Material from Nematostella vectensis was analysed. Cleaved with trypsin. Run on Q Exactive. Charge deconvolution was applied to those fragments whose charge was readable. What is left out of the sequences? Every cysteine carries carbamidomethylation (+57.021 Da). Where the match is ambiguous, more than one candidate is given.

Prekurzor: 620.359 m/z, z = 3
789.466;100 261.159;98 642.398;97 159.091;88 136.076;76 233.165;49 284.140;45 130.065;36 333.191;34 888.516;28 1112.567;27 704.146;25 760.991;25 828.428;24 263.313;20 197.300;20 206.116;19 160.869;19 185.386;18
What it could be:
* IFIVNTPWVFPVLWK | 0.90
Modified residues: none; Molecular formula: C97H139N19O18; Monoisotopic mass: 1858.0545 Da; Share of listed intensity explained: 60%; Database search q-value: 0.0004; Source protein: CRAL-TRIO domain-containing protein (NEMVEDRAFT_v1g96980, A7RXE8); Precursor neutral mass: 1858.055 Da; Stretches of unproven order: I1-F2, I3-V9, P11-L13, W14-K15
Identified fragments:
789.466;100(y6+) 261.159;98(b2+) 642.398;97(y5+) 159.091;88(Imm-W) 136.076;76(none) 233.165;49(a2+) 284.140;45(PW internal) 130.065;36(none) 333.191;34(y2+) 888.516;28(none) 1112.567;27(none) 704.146;25(none) 760.991;25(none) 828.428;24(none) 263.313;20(none) 197.300;20(none) 206.116;19(none) 160.869;19(none) 185.386;18(none)